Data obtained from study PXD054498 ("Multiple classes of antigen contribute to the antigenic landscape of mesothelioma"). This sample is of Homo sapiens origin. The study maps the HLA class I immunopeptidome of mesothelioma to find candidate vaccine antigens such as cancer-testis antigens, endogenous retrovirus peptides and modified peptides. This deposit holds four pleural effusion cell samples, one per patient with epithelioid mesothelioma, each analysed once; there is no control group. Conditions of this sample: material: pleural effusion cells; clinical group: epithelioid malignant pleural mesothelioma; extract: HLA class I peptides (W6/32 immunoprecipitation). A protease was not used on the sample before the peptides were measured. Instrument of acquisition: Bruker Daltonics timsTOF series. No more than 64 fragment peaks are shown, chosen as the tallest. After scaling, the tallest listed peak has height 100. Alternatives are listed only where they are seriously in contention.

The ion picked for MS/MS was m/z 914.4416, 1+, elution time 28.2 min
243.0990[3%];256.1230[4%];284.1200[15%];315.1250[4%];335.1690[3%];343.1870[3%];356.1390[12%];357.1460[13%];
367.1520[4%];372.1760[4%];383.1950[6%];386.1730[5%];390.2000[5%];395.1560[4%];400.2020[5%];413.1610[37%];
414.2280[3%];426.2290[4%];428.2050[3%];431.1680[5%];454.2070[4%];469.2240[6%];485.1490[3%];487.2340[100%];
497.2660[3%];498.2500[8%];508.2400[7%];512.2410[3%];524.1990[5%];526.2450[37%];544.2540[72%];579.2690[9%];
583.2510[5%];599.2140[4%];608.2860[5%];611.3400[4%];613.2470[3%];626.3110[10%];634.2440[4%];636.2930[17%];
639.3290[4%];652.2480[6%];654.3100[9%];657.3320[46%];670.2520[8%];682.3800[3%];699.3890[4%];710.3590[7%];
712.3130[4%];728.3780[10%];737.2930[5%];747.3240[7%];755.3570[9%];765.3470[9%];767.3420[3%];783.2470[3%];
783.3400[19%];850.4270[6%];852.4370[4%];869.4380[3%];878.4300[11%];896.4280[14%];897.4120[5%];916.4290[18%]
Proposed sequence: GEALGPEEL
Probability: 0.99
Modifications: none
Calculated mass: 913.4393 Da
Bond coverage: 7 of 8
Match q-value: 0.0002
Protein: Meiotic recombination protein REC8 homolog (REC8, O95072)
Taxon: Homo sapiens
Stretches of unproven order: G1-E2
Fragment ions: y4 at 487.23, y5 at 544.25, y6 at 657.33, internal GPEE at 413.16, y5-H2O at 526.25, b8 at 783.34, b7-H2O at 636.29, internal GPE at 284.12, parent-H2O at 896.43, internal PEE at 356.14, a7 at 626.31, y7 at 728.38, b7 at 654.31, a8 at 755.36, b8-H2O at 765.35, y7-H2O at 710.36, y4-H2O at 469.22, y3 at 390.20, parent-NH3 at 897.41, y6-H2O at 639.33, y3-H2O at 372.18, b5 at 428.21